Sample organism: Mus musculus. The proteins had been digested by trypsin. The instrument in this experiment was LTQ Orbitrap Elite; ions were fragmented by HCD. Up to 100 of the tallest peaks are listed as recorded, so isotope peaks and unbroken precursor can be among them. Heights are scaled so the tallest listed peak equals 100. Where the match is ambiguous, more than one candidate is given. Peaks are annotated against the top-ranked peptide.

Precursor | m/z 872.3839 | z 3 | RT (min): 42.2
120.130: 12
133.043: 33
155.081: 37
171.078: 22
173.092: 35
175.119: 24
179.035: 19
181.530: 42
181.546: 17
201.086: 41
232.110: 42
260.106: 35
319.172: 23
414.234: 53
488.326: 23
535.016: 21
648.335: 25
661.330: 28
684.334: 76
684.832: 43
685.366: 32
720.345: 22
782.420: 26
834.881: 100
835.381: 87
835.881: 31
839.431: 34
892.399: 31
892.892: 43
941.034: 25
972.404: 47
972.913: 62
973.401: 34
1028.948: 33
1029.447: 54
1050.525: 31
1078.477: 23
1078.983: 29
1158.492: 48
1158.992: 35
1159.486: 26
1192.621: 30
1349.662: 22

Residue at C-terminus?
Arginine, i.e. R.

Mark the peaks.
- 133.043: imm C(cam)
- 173.092: a2
- 175.119: y1
- 201.086: b2
- 232.110: int(VC[Carbamidomethyl]-28)
- 260.106: int(VC[Carbamidomethyl])
- 319.172: y3
- 648.335: y6
- 684.334: y12^2+
- 684.832: y12^2+ isotope
- 834.881: y15^2+
- 835.381: y15^2+ isotope
- 835.881: y15^2+ 2nd isotope
- 892.399: y16^2+
- 972.404: y17^2+
- 972.913: y17^2+ isotope
- 1028.948: y18^2+
- 1029.447: y18^2+ isotope
- 1078.477: y19^2+
- 1078.983: y19^2+ isotope
- 1158.492: y20^2+
- 1158.992: y20^2+ isotope
- 1159.486: y20^2+ 2nd isotope
- 1349.662: y12-18

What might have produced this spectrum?
EAVC[Carbamidomethyl]VLC[Carbamidomethyl]N[Deamidated]GEDYRGEVDVTESGR [confident]